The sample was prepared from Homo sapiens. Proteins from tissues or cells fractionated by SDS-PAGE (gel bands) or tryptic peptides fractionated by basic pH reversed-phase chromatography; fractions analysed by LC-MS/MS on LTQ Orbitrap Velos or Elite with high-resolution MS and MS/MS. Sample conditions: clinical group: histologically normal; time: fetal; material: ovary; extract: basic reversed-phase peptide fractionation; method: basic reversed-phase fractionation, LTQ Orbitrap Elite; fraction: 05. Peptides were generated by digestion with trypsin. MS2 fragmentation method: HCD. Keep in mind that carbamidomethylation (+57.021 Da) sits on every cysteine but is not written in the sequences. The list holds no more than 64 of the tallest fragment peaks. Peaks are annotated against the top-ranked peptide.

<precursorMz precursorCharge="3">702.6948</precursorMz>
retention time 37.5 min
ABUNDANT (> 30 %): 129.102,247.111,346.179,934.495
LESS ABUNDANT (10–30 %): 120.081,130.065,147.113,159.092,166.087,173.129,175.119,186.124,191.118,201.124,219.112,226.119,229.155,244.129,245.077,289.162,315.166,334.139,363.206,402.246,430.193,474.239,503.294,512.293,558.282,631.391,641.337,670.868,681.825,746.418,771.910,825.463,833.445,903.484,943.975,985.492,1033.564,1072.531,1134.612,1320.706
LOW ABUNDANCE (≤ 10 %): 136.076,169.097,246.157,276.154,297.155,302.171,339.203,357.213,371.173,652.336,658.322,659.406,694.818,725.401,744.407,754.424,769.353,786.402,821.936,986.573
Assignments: 159.092: immonium W; 169.097: b_2-NH3; 175.119: y_1; 186.124: b_2; 289.162: y_3; 297.155: b_3-H2O; 302.171: int(TVT); 315.166: b_3; 357.213: int(LDK); 402.246: y_4; 430.193: b_4; 503.294: y_5; 631.391: y_6; 652.336: y_12-NH3++; 746.418: y_7; 786.402: b_7; 833.445: y_8; 934.495: y_9; 1033.564: y_10; 1134.612: y_11
Possible peptides:
  GKEDLDKWTVTSDKTIGGR - strong, 90%
Mass error: -6.0 ppm | Intensity explained: 34% | Protein's organism: Homo sapiens | Order not fixed by the main ion series: G1-K2, L5-K7